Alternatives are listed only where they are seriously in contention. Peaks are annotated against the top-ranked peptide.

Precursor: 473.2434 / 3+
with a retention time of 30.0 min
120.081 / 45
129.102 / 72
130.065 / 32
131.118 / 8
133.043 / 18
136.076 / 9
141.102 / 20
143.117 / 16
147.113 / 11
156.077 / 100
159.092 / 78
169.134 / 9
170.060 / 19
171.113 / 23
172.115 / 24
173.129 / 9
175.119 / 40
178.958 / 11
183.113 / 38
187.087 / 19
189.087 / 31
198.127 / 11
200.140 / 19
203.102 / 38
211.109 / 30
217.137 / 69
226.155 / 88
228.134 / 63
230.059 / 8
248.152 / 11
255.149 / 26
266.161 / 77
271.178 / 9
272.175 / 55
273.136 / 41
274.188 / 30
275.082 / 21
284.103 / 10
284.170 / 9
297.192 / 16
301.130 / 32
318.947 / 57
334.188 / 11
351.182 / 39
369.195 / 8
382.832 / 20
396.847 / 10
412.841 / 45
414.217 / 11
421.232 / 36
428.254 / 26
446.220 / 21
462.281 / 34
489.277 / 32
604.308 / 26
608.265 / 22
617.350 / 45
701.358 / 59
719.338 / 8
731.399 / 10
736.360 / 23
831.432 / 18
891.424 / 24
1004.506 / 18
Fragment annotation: 156.077: y1; 284.170: y2; 421.232: y3; 617.350: y5; 731.399: y6; 891.424: y7; 446.220: y7²⁺; 1004.506: y8; 228.134: b2; 414.217: b3; 266.161: y2-H2O; 211.109: b2-NH3; 200.140: a2; 334.188: int(PVH); 462.281: int(PVHK); 133.043: C(cam) immonium; 159.092: W immonium
Top hit: INWIC[Carbamidomethyl]NPVHKH
Confidence: 99%
Also possible: none found
Mods: carbamidomethylation on C5; Monoisotopic mass: 1416.7085 Da; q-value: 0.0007; Precursor neutral mass: 1416.708 Da; Stretches of unproven order: I1-N2, P7-V8

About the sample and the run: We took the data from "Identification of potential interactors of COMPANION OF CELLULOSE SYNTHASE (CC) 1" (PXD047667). Derived from Arabidopsis thaliana. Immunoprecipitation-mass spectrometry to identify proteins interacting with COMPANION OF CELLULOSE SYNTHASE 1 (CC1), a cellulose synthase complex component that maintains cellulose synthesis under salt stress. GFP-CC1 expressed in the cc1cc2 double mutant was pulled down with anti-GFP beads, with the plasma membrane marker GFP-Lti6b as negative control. The sample: material: seedlings; time: 10 days growth; medium: liquid half-strength Murashige and Skoog with 1% sucrose; extract: microsomal fraction, anti-GFP immunoprecipitation. The enzyme used for digestion was trypsin. Instrument: Q Exactive HF; fragmentation: HCD.